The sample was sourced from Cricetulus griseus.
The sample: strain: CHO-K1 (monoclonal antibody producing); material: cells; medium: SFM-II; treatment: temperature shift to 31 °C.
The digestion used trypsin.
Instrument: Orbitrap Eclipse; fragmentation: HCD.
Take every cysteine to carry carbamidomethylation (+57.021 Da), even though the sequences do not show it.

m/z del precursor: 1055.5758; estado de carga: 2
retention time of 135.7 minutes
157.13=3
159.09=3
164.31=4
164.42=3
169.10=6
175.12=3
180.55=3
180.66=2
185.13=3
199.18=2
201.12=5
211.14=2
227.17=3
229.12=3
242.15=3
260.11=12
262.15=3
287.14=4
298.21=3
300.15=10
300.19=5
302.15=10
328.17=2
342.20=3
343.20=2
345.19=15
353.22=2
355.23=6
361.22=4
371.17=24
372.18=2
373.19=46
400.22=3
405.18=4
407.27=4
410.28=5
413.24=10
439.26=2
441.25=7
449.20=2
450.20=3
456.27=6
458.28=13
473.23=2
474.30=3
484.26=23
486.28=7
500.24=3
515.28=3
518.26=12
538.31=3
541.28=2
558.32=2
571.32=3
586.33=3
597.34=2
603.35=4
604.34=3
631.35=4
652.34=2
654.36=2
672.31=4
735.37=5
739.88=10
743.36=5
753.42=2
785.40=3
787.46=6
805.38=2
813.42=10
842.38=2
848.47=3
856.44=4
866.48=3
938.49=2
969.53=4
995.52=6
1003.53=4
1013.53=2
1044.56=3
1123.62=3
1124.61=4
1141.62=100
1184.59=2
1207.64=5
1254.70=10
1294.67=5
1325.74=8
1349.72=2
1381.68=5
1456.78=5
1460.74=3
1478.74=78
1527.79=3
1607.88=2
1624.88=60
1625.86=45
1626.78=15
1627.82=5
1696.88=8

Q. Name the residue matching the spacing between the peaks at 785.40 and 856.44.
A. The distance between the peaks is 71.04, which fits the residue mass of alanine (A), 71.04.

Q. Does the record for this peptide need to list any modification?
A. No.

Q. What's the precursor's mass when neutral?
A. The calculation (m/z − 1.00728) × 2 returns 2109.137 Da.

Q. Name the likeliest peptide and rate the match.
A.
- IGMAIPAMAIPPVIMNTLEK (prob. 99%)

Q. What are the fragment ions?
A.
260.11	internal-GMA
302.15	b3+
345.19	a4+
353.22	internal-AIPA
371.17	internal-PAMA
373.19	b4+
407.27	internal-IPPV
441.25	internal-PVIM
458.28	a5+
486.28	b5+
571.32	y10++
586.33	y5-H2O+
654.36	b7+
735.37	y6+
785.40	b8+
856.44	b9+
969.53	b10+
1044.56	y9+
1123.62	y10-H2O+
1124.61	y10-NH3+
1141.62	y10+
1254.70	y11+
1325.74	y12+
1456.78	y13+
1624.88	y15+

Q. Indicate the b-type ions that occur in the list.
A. b3, b4, b5, b7, b8, b9 and b10.